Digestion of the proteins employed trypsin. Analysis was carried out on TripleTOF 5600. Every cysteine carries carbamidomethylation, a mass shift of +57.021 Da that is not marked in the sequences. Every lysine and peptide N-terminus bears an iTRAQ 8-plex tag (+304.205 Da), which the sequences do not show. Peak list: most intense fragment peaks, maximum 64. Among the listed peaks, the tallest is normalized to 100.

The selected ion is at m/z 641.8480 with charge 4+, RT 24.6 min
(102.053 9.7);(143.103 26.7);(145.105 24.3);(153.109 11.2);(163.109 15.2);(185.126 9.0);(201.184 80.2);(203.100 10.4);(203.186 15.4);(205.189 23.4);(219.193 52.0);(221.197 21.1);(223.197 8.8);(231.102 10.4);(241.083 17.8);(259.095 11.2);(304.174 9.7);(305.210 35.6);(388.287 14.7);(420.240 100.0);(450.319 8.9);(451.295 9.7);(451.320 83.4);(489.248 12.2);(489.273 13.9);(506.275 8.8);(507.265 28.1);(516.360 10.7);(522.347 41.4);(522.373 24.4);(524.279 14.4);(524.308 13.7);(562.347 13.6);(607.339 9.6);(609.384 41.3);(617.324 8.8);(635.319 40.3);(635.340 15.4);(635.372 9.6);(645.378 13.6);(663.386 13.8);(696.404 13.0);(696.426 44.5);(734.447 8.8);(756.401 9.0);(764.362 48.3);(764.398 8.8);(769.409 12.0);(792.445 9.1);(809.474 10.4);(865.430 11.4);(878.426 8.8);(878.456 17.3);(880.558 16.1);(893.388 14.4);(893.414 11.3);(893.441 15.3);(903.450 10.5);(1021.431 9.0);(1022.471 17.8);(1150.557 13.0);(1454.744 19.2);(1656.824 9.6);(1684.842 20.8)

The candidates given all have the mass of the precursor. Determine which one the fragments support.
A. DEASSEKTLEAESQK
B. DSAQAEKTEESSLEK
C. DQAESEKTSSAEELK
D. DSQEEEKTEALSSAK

Final answer: D, DSQEEEKTEALSSAK. Matching the b and y ions to the spectrum gives 2 for A, 3 for B, 2 for C and 14 for D.

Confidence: confident
Ion assignments:
  451.320 y1+
  522.347 y2+
  609.384 y3+
  696.426 y4+
  880.558 y6+
  420.240 b1+
  507.265 b2+
  635.340 b3+
  764.362 b4+
  893.414 b5+
  1022.471 b6+
  1454.744 b7+
  1684.842 b9+
  878.456 b10++
  617.324 b3-H2O+
  769.409 b8-H2O++
  607.339 a3+
  562.347 EK internal
  792.445 EEKT internal
  305.210 tag ion